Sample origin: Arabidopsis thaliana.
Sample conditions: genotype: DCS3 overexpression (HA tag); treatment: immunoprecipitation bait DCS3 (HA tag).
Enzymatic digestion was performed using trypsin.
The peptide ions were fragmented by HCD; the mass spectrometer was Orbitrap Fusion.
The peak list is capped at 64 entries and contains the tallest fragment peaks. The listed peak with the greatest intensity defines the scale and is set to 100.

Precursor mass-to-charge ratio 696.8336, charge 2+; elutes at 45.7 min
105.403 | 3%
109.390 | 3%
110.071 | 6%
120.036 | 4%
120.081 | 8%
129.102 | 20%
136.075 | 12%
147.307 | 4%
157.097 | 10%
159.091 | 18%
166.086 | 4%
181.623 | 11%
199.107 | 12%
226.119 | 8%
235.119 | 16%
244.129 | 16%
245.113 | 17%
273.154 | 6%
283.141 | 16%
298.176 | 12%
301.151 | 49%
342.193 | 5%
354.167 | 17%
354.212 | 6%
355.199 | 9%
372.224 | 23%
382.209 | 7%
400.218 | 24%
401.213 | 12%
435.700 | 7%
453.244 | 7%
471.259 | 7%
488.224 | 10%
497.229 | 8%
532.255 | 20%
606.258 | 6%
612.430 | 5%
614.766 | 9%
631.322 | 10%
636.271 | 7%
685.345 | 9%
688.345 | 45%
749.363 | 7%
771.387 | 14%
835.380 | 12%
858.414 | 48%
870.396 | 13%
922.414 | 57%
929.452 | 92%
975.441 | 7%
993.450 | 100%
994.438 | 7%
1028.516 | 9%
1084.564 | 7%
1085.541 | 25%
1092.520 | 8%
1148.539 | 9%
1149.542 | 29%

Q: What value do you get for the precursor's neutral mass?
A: With 1.00728 as the proton mass, (m/z − 1.00728) × 2 = 1391.653 Da.

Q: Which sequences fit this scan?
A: SGVGVASM[+15.9949]GVMRPE
ID confidence: 99%
Other candidates: none

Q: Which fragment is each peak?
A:
ion	m/z
GV-CO internal	129.102
GV internal	157.097
b3-H2O	226.119
b3	244.129
y2	245.113
a4	273.154
b4-H2O	283.141
b4	301.151
a5	372.224
b5-H2O	382.209
b5	400.218
y3	401.213
b6-H2O	453.244
b6	471.259
y9-H2O^2	488.224
y9^2	497.229
y4	532.255
y5	631.322
y6	688.345
y7-CH4SO	771.387
y7	835.380
y8-CH4SO	858.414
y8	922.414
y9-CH4SO	929.452
y9-H2O	975.441
y9	993.450
y10-CH4SO	1028.516
y11-CH4SO	1085.541
y10	1092.520
y11	1149.542

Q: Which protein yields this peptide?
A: V-type proton ATPase subunit c2 (VHA-c2, P59228), residues 37 to 50 (not unique: other genes encoding it, 5).

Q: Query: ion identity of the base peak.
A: The ion at m/z 993.450 is y9, corresponding to the last 9 residues (ASMGVMRPE), charge 1+.

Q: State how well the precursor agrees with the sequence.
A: The calculated m/z comes out at 696.8341, for an error of -0.8 ppm.

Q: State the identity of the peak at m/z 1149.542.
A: The identity of the m/z 1149.542 peak is y11: the last 11 residues (GVASMGVMRPE), charge 1+.